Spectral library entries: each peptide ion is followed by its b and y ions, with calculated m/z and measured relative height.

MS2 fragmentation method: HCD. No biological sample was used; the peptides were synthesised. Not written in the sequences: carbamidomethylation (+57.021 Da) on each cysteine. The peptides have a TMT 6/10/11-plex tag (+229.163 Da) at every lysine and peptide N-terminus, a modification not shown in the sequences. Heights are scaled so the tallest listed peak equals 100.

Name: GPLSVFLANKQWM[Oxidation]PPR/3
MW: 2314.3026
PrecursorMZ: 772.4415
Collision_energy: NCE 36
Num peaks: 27
175.1190 40 y(1)
272.1717 9 y(2)
287.1917 60 b(1)
369.2245 100 y(3)
384.2444 5 b(2)
497.3285 21 b(3)
516.2599 9 y(4)
584.3605 53 b(4)
594.3315 5 y(7) 2+
651.3529 7 y(8) 2+
683.4290 67 b(5)
686.8715 7 y(9) 2+
702.3392 7 y(5)
743.4633 37 b(10) 2+
807.4926 63 b(11) 2+
830.4974 58 b(6)
866.4819 5 y(12) 2+
900.5323 58 b(12) 2+
943.5814 44 b(7)
966.5400 5 y(14) 2+
974.0500 19 b(13) 2+
1014.6185 21 b(8)
1015.0663 7 y(15) 2+
1071.1028 16 b(15) 2+
1128.6615 9 b(9)
1301.6986 7 y(8)
1485.8198 5 y(10)

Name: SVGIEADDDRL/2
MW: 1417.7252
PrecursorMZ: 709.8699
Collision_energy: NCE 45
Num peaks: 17
132.1019 3 y(1)
288.2030 100 y(2)
317.2022 92 b(1)
403.2299 82 y(3)
416.2707 31 b(2)
473.2921 98 b(3)
518.2569 27 y(4)
586.3762 43 b(4)
704.3210 11 y(6)
715.4188 35 b(5)
786.4559 7 b(6)
833.3635 4 y(7)
901.4828 10 b(7)
1003.4691 4 y(9)
1016.5098 5 b(8)
1102.5375 3 y(10)
1131.5367 8 b(9)

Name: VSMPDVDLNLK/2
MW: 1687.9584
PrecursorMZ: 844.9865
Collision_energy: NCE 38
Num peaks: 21
329.2386 72 b(1)
376.2757 66 y(1)
416.2707 100 b(2)
489.3598 28 y(2)
547.3112 56 b(3)
571.8346 2 y(8) 2+
603.4027 25 y(3)
644.3639 1 b(4)
716.4868 34 y(4)
759.3909 32 b(5)
831.5137 12 y(5)
858.4592 7 b(6)
930.5822 15 y(6)
973.4862 26 b(7)
1045.6091 4 y(7)
1086.5703 6 b(8)
1142.6619 32 y(8)
1200.6132 9 b(9)
1273.7024 4 y(9)
1313.6973 4 b(10)
1360.7344 12 y(10)

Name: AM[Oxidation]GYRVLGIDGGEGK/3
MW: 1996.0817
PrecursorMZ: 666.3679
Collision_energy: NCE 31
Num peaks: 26
301.2073 7 b(1)
376.2757 7 y(1)
412.7180 6 b(5) 2+
433.2972 21 y(2)
448.2427 2 b(2)
462.2522 1 b(6) 2+
518.7942 3 b(7) 2+
537.8033 1 y(9) 2+
547.3049 2 b(8) 2+
562.3398 4 y(3)
603.8469 5 b(9) 2+
619.3613 7 y(4)
661.3604 100 b(10) 2+
668.3275 1 b(4)
676.3827 87 y(5)
689.8712 3 b(11) 2+
718.3819 2 b(12) 2+
746.9197 2 y(12) 2+
775.4304 12 y(13) 2+
782.9032 9 b(13) 2+
791.4097 20 y(6)
848.9481 5 y(14) 2+
904.4937 3 y(7)
961.5152 9 y(8)
1074.5992 5 y(9)
1173.6677 4 y(10)

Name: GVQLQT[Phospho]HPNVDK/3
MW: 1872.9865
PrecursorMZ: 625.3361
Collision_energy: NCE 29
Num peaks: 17
376.2757 34 y(1)
386.2601 4 b(2)
401.2370 88 y(5) 2+
469.7665 18 y(6) 2+
491.3027 23 y(2)
514.3187 12 b(3)
537.2708 23 b(7) 2+
560.2735 2 y(7) 2+
590.3711 22 y(3)
627.4027 15 b(4)
642.8186 7 b(9) 2+
692.3528 4 b(10) 2+
704.4140 18 y(4)
749.8663 6 b(11) 2+
755.4613 24 b(5)
801.4668 100 y(5)
1073.5342 3 b(7)

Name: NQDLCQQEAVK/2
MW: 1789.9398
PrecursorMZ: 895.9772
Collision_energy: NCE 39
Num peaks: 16
344.2131 35 b(1)
376.2757 47 y(1)
472.2717 16 b(2)
475.3441 18 y(2)
546.3813 20 y(3)
587.2986 100 b(3)
675.4238 9 y(4)
700.3827 23 b(4)
803.4824 4 y(5)
860.4134 16 b(5)
988.4719 11 b(6)
1091.5717 2 y(7)
1116.5305 8 b(7)
1245.5731 7 b(8)
1316.6102 2 b(9)
1319.6826 2 y(9)

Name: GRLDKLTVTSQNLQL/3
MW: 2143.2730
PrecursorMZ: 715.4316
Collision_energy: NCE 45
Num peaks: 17
132.1019 35 y(1)
222.1500 10 b(2) 2+
260.1605 9 y(2)
336.2055 51 b(4) 2+
443.2928 19 b(2)
514.8345 23 b(5) 2+
556.3768 9 b(3)
571.3765 27 b(6) 2+
621.9003 49 b(7) 2+
671.4038 100 b(4)
721.9584 27 b(9) 2+
737.4456 3 y(11) 2+
765.4744 30 b(10) 2+
803.4258 5 y(7)
829.5037 26 b(11) 2+
886.5251 23 b(12) 2+
1141.7457 4 b(6)

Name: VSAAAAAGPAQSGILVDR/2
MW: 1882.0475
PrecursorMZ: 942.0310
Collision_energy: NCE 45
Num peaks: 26
175.1190 100 y(1)
290.1459 9 y(2)
329.2386 72 b(1)
389.2143 9 y(3)
416.2707 86 b(2)
487.3078 73 b(3)
502.2984 8 y(4)
558.3448 87 b(4)
615.3824 5 y(5)
629.3820 78 b(5)
672.4039 14 y(6)
700.4191 53 b(6)
759.4359 7 y(7)
771.4562 25 b(7)
828.4777 39 b(8)
887.4945 2 y(8)
958.5316 2 y(9)
996.5676 3 b(10)
1055.5844 4 y(10)
1112.6058 6 y(11)
1183.6429 5 y(12)
1254.6801 4 y(13)
1325.7172 3 y(14)
1396.7543 2 y(15)
1467.7914 1 y(16)
1554.8235 2 y(17)

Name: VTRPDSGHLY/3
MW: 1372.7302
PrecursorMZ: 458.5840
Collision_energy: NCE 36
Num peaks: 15
182.0812 12 y(1)
293.6974 5 b(3) 2+
295.1652 6 y(2)
329.2386 7 b(1)
399.7372 50 b(5) 2+
430.2863 5 b(2)
443.2532 18 b(6) 2+
471.7639 100 b(7) 2+
540.2934 95 b(8) 2+
586.3874 2 b(3)
596.8354 2 b(9) 2+
798.4671 4 b(5)
885.4991 1 b(6)
942.5206 13 b(7)
1079.5795 1 b(8)

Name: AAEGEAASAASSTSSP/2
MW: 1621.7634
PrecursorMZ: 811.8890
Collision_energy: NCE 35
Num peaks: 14
116.0706 47 y(1)
203.1026 47 y(2)
301.2073 5 b(1)
372.2444 11 b(2)
501.2870 24 b(3)
558.3085 8 b(4)
687.3511 100 b(5)
758.3882 97 b(6)
829.4253 100 b(7)
916.4573 74 b(8)
987.4944 63 b(9)
1058.5316 71 b(10)
1145.5636 32 b(11)
1232.5956 11 b(12)